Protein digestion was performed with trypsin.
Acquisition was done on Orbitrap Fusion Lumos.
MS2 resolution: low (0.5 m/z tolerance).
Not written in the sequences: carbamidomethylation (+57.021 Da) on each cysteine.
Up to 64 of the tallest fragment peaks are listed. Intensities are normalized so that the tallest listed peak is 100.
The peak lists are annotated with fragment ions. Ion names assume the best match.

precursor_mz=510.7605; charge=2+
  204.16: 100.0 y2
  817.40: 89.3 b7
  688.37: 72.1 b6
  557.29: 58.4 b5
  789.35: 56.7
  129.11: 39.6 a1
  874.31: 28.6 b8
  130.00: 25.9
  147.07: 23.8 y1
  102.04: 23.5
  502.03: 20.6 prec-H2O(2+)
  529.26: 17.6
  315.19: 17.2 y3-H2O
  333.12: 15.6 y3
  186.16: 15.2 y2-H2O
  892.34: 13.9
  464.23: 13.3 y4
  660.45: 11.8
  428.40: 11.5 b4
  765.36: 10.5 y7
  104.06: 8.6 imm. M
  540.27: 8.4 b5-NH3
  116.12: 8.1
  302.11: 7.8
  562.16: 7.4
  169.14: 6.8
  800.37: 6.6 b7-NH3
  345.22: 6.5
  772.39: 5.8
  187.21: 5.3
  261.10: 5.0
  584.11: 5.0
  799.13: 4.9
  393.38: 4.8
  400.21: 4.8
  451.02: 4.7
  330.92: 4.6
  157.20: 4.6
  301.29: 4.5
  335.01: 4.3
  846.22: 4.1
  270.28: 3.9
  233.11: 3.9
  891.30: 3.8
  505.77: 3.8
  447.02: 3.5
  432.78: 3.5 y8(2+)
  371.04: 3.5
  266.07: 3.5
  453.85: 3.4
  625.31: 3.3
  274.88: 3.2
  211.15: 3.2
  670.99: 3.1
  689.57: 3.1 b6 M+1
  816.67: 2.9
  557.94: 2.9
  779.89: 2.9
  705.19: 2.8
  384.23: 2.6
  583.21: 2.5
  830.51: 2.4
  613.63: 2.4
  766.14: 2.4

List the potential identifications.
* RVTAEMEGK - high

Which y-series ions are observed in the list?
y1, y2, y3, y4, y7 and y8.

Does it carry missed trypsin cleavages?
It contains 1, located after R1.